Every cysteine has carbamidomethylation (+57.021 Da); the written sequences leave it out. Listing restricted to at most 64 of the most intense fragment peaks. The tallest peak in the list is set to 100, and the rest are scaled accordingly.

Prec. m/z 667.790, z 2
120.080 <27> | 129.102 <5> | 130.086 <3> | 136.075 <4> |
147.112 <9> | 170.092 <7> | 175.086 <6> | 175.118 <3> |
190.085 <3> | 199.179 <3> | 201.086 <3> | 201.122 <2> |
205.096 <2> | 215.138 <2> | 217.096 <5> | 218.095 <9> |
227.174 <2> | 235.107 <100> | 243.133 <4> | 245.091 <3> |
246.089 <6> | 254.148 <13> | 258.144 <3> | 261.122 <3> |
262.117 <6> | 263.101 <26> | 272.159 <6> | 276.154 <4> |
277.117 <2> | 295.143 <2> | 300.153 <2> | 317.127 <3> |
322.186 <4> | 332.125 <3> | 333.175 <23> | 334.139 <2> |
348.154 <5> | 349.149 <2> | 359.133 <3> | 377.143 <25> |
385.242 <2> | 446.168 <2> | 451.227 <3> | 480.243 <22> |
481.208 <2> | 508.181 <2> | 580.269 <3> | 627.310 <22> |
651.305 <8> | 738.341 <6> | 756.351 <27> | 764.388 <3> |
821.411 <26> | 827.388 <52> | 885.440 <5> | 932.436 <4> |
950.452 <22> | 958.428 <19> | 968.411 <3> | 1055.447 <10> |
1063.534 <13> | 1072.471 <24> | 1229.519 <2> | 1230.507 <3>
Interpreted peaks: [(120.080, "immonium F"), (129.102, "y1-H2O"), (130.086, "y1-NH3"), (147.112, "y1"), (201.086, "internal-AE"), (205.096, "internal-FG"), (218.095, "internal-NM-CO"), (235.107, "a2"), (245.091, "b2-H2O"), (246.089, "internal-NM"), (258.144, "y2-H2O"), (262.117, "internal-FN"), (263.101, "b2"), (276.154, "y2"), (277.117, "internal-EF"), (295.143, "internal-FF"), (317.127, "internal-NMA"), (332.125, "internal-MAE"), (333.175, "y3"), (334.139, "internal-FGE"), (348.154, "internal-AEF"), (349.149, "a3"), (359.133, "b3-H2O"), (377.143, "b3"), (446.168, "internal-NMAE"), (480.243, "y4"), (481.208, "internal-EFFG"), (508.181, "b4"), (627.310, "y5"), (738.341, "y6-H2O"), (756.351, "y6"), (827.388, "y7"), (958.428, "y8"), (1055.447, "y9-NH3"), (1072.471, "y9")]
Match: DFNMAEFFGEK (99%)
PTMs: none | Monoisotopic mass: 1333.5649 Da | Share of listed intensity explained: 74% | Cleavages seen: 9 of 10 | Source protein: Uncharacterized protein LOC116306116 (LOC116306116, A0A6P8IXB5) | Measured neutral mass: 1333.565 Da

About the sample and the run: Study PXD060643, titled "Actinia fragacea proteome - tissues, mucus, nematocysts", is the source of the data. Origin (species): Actinia fragacea. The sample: extract: SDT buffer protein extract, trypsin digest. Proteins were subjected to digestion with trypsin. The measurements were made on Q Exactive HF.